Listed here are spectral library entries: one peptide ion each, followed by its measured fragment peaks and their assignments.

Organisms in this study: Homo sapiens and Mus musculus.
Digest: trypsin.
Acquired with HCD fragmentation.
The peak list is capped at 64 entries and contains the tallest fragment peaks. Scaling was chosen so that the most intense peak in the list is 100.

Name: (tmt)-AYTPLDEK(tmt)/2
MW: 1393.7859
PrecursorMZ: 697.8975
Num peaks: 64
110.071 12
136.075 4 imm Y
166.061 4
173.149 6
175.118 9
175.156 3
176.160 7
183.149 3
186.153 5
188.159 6
227.774 3
230.170 100 cleaved tag
235.119 5
248.180 22
273.212 13 a1
301.207 22 b1
301.243 5
315.198 3
315.260 4
329.238 5
336.179 4
344.212 7
358.229 3
376.276 40 y1
436.275 5 a2
463.299 6
464.271 27 b2
466.231 4
466.728 8
491.279 4
505.320 30 y2
537.323 12 a3
565.319 21 b3
574.305 8
588.295 5
591.334 5
592.333 13
620.346 7 y3
634.381 5
659.376 4
665.902 4
673.371 4
675.368 5
675.886 7
681.381 4
688.896 4 prec-H2O++
689.381 6 prec-NH3++
775.449 4 b5
803.445 8
804.457 9
830.483 23 y5
879.463 3
890.477 13 b6
905.519 4
907.428 5
931.529 5 y6
1020.522 6
1031.586 6
1094.580 5
1165.620 5
1166.653 4
1236.649 9
1237.657 21
1240.665 19
Match probability: 0.99

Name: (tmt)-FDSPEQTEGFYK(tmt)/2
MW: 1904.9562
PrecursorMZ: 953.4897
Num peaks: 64
136.076 3 imm Y
173.149 5
175.118 7
176.159 5
178.299 3
186.152 4
188.159 7
230.170 100 cleaved tag
315.260 5
343.254 5
349.243 11 a1
355.161 6 int PEQ
376.275 28 y1
377.238 11 b1
401.286 8
471.311 3
492.265 66 b2
539.339 19 y2
551.302 12
579.298 20 b3
643.364 7
644.364 8
686.408 4 y3
743.428 18 y4
777.397 5 a5
805.392 9 b5
806.402 10
872.469 8 y5
905.460 3 a6
933.451 7 b6
934.466 10
944.979 8 prec-NH3++
971.513 3
972.505 4
973.515 13 y6
1034.503 3 b7
1035.494 4
1084.548 4 y7-NH3
1101.566 6 y7
1163.543 3 b8
1164.540 4 b8 iso1
1220.559 5 b9
1221.559 7 b9 iso1
1231.632 3
1263.632 4
1264.642 7
1327.665 5 y9
1328.671 11
1340.641 4
1368.630 5
1414.700 4 y10
1415.702 13
1506.713 3
1530.722 7
1531.703 5
1563.741 3
1564.743 4
1677.805 5
1731.828 4
1734.815 3
1748.842 10
1749.830 19
1751.846 8
1752.846 10
Match probability: 0.90

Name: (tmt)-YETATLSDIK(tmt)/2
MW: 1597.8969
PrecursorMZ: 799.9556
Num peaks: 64
110.071 9
169.133 4
173.149 6
176.159 5
186.153 4
188.159 6
230.170 100 cleaved tag
301.243 10
329.238 12
365.238 13 a1
376.275 43 y1
383.226 29
386.260 5
393.233 17 b1
439.769 4
443.281 11
468.279 6
475.344 6
489.359 46 y2
494.281 9 a2
499.344 7
522.276 23 b2
532.800 7
536.306 5
574.319 7
583.324 3
593.328 20
595.328 5 a3
600.392 3
604.387 11 y3
623.323 15 b3
628.386 28
638.840 4
647.846 5
655.361 9
666.365 3 a4
691.418 12 y4
692.402 5
694.361 14 b4
703.454 4
737.449 4
751.389 4
765.445 12
767.416 4 a5
777.398 6 b5-H2O
789.449 13
790.951 5 prec-H2O++
795.408 14 b5
804.502 6 y5
890.480 4 b6-H2O
896.502 4
905.546 6 y6
908.492 6 b6
944.595 4
976.587 4 y7
995.534 4
1077.635 5 y8
1110.550 20 b8
1206.675 4 y9
1223.644 4 b9
1440.786 5
1441.783 12
1443.790 7
1444.791 8
Match probability: 0.99

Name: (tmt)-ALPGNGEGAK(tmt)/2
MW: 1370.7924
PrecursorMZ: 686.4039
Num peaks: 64
110.071 2
173.149 4
175.119 8
176.160 4
186.153 2
188.159 4
230.170 75 cleaved tag
248.180 4
269.124 2 int PGN
273.212 27 a1
301.207 100 b1
301.235 3
329.236 2
376.275 24 y1
386.296 25 a2
393.234 3
405.207 3
414.291 69 b2
447.311 5 y2
455.187 4 int PGNGE
471.246 6 y8-NH3++
479.759 10 y8++
504.332 27 y3
514.316 2
532.309 5
536.299 3 y9++
580.799 2
633.375 5 y4
653.377 2
654.332 9
654.842 8
656.393 3
658.391 4
664.402 2 b5-H2O
665.404 4
668.894 3
672.392 3 y5-H2O
677.401 8 prec-H2O++
677.893 24 prec-NH3++
682.401 4 b5
690.395 13 y5
729.356 2
787.397 3
800.384 4
801.385 6
803.395 4
804.421 10
861.458 10 y7
868.474 5 b7
940.486 4 y8-H2O
941.492 5 y8-NH3
958.510 75 y8
996.531 2 b9
1071.591 10 y9
1142.615 4
1151.553 3
1196.631 3
1197.652 3
1198.653 4
1200.652 3
1213.650 8
1214.659 15
1217.671 21
1218.658 6
Match probability: 0.99